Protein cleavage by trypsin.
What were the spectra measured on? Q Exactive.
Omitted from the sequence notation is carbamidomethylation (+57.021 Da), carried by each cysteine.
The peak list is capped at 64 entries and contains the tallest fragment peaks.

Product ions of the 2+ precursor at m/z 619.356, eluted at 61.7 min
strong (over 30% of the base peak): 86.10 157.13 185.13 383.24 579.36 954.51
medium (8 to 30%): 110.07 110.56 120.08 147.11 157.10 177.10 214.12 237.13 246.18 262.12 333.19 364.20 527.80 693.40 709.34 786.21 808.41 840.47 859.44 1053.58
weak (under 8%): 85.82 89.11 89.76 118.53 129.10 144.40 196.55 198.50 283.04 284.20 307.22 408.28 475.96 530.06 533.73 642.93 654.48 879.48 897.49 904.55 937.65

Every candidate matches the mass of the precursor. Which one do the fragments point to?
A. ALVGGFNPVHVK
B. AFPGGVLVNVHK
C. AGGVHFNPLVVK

ALVGGFNPVHVK, choice A.

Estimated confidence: 0.99
What each peak is: y1 = 147.11, y2 = 246.18, y3 = 383.24, y5 = 579.36, y6 = 693.40, y7 = 840.47, y8 = 897.49, y9 = 954.51, y10 = 1053.58, b2 = 185.13, b3 = 284.20, y1-18 = 129.10, a2 = 157.13, internal-VG = 157.10, internal-VGG = 214.12, internal-VH = 237.13, internal-FN = 262.12, Imm-L/I = 86.10, Imm-H = 110.07, Imm-F = 120.08